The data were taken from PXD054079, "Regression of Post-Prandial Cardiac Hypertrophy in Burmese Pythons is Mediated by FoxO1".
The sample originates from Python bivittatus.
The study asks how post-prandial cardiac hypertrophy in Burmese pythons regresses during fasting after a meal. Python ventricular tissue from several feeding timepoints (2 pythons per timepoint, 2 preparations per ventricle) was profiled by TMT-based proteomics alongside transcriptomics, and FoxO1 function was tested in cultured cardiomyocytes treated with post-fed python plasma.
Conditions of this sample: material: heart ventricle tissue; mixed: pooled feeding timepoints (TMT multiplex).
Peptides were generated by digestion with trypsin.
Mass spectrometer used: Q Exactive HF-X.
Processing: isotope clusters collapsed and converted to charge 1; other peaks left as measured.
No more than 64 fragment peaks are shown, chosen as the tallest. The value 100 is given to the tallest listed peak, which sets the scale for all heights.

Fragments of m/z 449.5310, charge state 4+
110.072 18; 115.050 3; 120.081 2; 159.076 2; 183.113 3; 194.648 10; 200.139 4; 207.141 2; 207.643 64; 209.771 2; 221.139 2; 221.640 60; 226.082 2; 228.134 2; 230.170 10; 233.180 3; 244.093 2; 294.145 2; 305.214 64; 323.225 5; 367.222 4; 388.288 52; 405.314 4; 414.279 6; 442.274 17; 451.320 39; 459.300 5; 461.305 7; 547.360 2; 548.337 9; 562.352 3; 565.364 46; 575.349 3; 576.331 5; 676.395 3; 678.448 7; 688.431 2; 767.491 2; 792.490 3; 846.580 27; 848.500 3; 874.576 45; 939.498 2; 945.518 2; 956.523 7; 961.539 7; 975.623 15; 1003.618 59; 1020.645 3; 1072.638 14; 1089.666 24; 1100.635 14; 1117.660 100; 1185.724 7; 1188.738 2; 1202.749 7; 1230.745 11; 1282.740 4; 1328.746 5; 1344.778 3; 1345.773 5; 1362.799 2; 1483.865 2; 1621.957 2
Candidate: [+304.2071]-HK[+304.2071]ENLNK[+304.2071]
Reliability: secure, 99%
Formula: C61[13C]21H138N16[15N]6O21
Precursor mass error: +0.9 ppm
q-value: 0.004
Observed mass: 1794.095 Da
Peptide ends: one end was not made by the enzyme
Order taken from the database: none
Fragment ions:
110.072 18 "Imm-H"; 115.050 3 "unassigned"; 120.081 2 "unassigned"; 159.076 2 "unassigned"; 183.113 3 "unassigned"; 194.648 10 "unassigned"; 200.139 4 "int NL-28"; 207.141 2 "unassigned"; 207.643 64 "unassigned"; 209.771 2 "unassigned"; 221.139 2 "unassigned"; 221.640 60 "b1^2"; 226.082 2 "int EN-18"; 228.134 2 "int NL"; 230.170 10 "unassigned"; 233.180 3 "unassigned"; 244.093 2 "int EN"; 294.145 2 "unassigned"; 305.214 64 "intact tag"; 323.225 5 "unassigned"; 367.222 4 "unassigned"; 388.288 52 "unassigned"; 405.314 4 "unassigned"; 414.279 6 "a1"; 442.274 17 "b1"; 451.320 39 "y1"; 459.300 5 "unassigned"; 461.305 7 "unassigned"; 547.360 2 "unassigned"; 548.337 9 "y2-17"; 562.352 3 "int K[+304.2071]E"; 565.364 46 "y2"; 575.349 3 "unassigned"; 576.331 5 "unassigned"; 676.395 3 "int K[+304.2071]EN"; 678.448 7 "y3"; 688.431 2 "unassigned"; 767.491 2 "unassigned"; 792.490 3 "y4"; 846.580 27 "a2"; 848.500 3 "unassigned"; 874.576 45 "b2"; 939.498 2 "unassigned"; 945.518 2 "unassigned"; 956.523 7 "unassigned"; 961.539 7 "unassigned"; 975.623 15 "a3"; 1003.618 59 "b3"; 1020.645 3 "unassigned"; 1072.638 14 "unassigned"; 1089.666 24 "a4"; 1100.635 14 "b4-17"; 1117.660 100 "b4"; 1185.724 7 "unassigned"; 1188.738 2 "unassigned"; 1202.749 7 "a5"; 1230.745 11 "b5"; 1282.740 4 "unassigned"; 1328.746 5 "unassigned"; 1344.778 3 "b6"; 1345.773 5 "unassigned"; 1362.799 2 "unassigned"; 1483.865 2 "unassigned"; 1621.957 2 "unassigned"